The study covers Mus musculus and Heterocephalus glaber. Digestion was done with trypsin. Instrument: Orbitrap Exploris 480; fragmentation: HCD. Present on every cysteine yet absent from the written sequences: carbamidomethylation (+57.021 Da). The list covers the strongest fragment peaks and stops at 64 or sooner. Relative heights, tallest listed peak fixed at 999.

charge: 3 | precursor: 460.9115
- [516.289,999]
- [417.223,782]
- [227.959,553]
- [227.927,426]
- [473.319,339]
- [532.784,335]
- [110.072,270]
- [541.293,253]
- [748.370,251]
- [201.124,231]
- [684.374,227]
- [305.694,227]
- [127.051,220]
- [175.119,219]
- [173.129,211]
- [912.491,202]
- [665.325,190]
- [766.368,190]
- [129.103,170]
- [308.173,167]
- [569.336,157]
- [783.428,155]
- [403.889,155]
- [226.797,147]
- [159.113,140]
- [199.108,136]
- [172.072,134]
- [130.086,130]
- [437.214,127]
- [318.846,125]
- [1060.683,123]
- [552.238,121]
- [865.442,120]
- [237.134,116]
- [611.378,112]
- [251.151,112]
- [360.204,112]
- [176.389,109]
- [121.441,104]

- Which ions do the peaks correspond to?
    110.072 Imm-H
  175.119 y1
  237.134 b2
  308.173 b3
  360.204 y3
  417.223 y4
  437.214 b4
  516.289 y5
  665.325 b6
  748.370 b7-H2O
  766.368 b7
  865.442 b8

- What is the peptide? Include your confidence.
  VHAEIDTVVGQGR (very high, 99%)

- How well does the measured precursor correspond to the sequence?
  m/z (calc) = 460.9125; error = -2.2 ppm.

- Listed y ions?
  y1, y3, y4 and y5.

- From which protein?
  Cytochrome P450 2J2-like (LOC101719021, A0AAX6QBW8, Heterocephalus glaber), residues 337 to 349 (other genes whose proteins hold it: 1).